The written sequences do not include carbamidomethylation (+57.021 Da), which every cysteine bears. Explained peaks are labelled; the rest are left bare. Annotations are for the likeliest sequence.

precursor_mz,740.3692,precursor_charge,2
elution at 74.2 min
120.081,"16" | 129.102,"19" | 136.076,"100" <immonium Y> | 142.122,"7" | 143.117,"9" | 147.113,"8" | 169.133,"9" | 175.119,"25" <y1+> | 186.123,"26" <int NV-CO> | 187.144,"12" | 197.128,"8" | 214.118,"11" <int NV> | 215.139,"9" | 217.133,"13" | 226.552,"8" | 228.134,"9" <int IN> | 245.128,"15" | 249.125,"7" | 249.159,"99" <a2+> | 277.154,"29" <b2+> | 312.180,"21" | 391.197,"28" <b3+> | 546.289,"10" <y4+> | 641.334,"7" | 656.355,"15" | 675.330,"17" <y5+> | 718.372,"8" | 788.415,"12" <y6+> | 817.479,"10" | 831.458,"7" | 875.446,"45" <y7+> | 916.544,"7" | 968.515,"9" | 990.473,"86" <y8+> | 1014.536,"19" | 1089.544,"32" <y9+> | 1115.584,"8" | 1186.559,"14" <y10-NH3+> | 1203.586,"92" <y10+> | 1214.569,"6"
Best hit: YINVDSIEELER, 99%
PTMs: none | Theoretical neutral mass: 1478.7253 Da | Mass error: -1.0 ppm | Share of listed intensity explained: 71% | Cleavages seen: 8 of 11 | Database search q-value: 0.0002 | Source protein: Diaminopimelate decarboxylase (lysA, H9UAL9) | Protein positions: 119-130

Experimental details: Species: Fervidobacterium pennivorans DSM 9078. The proteins underwent trypsin digestion. Analysis was carried out on Orbitrap Exploris 480.